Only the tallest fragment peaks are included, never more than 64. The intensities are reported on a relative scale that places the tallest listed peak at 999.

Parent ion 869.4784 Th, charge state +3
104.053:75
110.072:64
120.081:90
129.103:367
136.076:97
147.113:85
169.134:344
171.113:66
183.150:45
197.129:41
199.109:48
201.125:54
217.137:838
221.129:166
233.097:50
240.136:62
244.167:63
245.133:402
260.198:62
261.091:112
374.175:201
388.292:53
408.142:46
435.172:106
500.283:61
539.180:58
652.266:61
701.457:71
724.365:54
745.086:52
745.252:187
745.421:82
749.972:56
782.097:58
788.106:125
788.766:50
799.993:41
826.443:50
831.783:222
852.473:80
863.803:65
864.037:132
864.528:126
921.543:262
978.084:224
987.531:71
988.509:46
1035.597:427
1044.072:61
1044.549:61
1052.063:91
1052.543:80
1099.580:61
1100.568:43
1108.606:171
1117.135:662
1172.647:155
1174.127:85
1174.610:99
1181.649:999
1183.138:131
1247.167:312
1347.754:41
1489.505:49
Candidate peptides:
- IMEYDIDEVLKREASIALEKLK - 99%
PTMs: none
Mass error: +3.7 ppm
Cleavages seen: 11 of 21
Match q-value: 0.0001
Protein's organism: Methanococcus maripaludis
Order not fixed by the main ion series: D7-V9, L10-I16, A17-E19
Explained peaks: {"104.053": "imm(M)", "129.103": "y1-H2O+", "136.076": "imm(Y)", "147.113": "y1+", "201.125": "int. SI", "217.137": "a2+", "233.097": "int. ME-CO", "245.133": "b2+", "260.198": "y2+", "261.091": "int. ME", "374.175": "b3+", "388.292": "y3+", "408.142": "int. EYD", "539.180": "int. MEYD", "652.266": "b5+", "701.457": "y6+", "745.086": "y19+++", "745.421": "y19+++ isotope", "749.972": "y13++", "788.106": "y20+++", "831.783": "y21+++", "863.803": "prec-NH3+++", "921.543": "y16++", "978.084": "y17++", "1035.597": "y18++", "1108.606": "y19-NH3++", "1117.135": "y19++", "1172.647": "y20-H2O++", "1174.127": "b20++", "1181.649": "y20++", "1247.167": "y21++"}

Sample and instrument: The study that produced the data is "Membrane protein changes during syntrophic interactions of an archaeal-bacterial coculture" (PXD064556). Species in the dataset: Nitratidesulfovibrio vulgaris str. Hildenborough and Methanococcus maripaludis S2. Experimental condition: treatment: monoculture; material: whole cells; medium: CCMA medium, anaerobic, 37 °C; time: stationary phase. Proteins were cut into peptides with trypsin. The instrument in this experiment was Orbitrap Exploris 480; ions were fragmented by HCD.